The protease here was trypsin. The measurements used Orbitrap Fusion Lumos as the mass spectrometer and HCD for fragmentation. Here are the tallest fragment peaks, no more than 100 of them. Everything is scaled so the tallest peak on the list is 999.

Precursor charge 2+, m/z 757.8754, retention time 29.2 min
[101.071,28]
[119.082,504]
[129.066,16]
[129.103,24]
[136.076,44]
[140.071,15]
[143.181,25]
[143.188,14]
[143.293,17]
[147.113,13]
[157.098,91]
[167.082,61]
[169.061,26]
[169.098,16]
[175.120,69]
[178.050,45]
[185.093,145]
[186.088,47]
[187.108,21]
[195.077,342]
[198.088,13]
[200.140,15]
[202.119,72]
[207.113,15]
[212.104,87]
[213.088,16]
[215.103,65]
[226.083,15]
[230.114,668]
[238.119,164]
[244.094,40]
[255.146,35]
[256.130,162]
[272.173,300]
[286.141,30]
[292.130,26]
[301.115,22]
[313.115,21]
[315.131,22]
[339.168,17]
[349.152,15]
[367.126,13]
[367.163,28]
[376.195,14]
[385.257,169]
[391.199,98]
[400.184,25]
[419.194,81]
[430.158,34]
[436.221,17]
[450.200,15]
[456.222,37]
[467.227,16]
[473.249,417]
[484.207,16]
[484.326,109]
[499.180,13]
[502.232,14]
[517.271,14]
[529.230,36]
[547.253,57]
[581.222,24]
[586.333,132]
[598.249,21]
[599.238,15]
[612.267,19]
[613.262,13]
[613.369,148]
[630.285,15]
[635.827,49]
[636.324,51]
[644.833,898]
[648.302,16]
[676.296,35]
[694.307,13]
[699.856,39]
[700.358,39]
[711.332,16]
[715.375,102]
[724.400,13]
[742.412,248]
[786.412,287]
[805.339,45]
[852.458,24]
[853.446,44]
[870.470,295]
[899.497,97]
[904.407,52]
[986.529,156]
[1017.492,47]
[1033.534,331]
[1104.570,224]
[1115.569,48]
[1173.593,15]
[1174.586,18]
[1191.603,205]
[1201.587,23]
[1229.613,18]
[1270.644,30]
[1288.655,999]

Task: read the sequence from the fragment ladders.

Charge 2+ and m/z 757.8754 put the neutral mass of the precursor at 1513.736 Da.

The y series is read from the C-terminus and starts from water plus a proton (19.018):
y1 175.120: +156.102 = R
y3 376.195: +201.075 = a gap that could be N + S
y4 473.249: +97.054 = P
y5 586.333: +113.084 = L/I
y6 715.375: +129.042 = E
y7 786.412: +71.037 = A
y8 899.497: +113.085 = L/I
y9 986.529: +87.032 = S
y10 1115.569: +129.040 = E
y11 1229.613: +114.044 = N
What remains between the final y ion and the whole peptide (MH+)? 285.13 = a gap that could be E + R, or V + W

b ions, from the N-terminus, starting at a proton (1.007):
b2 215.103: +214.096 = a gap that could be D + V
b3 286.141: +71.038 = A
b4 400.184: +114.043 = N
b5 529.230: +129.046 = E

These steps get as far as <gap 214.096>ANESLAELP<gap 201.075>R, leaving the gaps open. Each L may be isoleucine.

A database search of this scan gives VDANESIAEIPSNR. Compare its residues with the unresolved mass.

- VD: calculated 214.095, observed 214.096
- SN: calculated 201.075, observed 201.075
Its calculated mass is 1513.737 Da, and the precursor gives 1513.736.

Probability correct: 0.99
Matched peaks:
473.25  y4+
786.41  y7+
986.53  y9+
586.33  y5+
715.38  y6+
899.50  y8+
175.12  y1+
215.10  b2+
1115.57  y10+
456.22  y4-NH3+
529.23  b5+
286.14  b3+
400.18  b4+
598.25  b6-H2O+
187.11  a2+
1229.61  y11+
711.33  b7-H2O+
599.24  b6-NH3+
376.20  y3+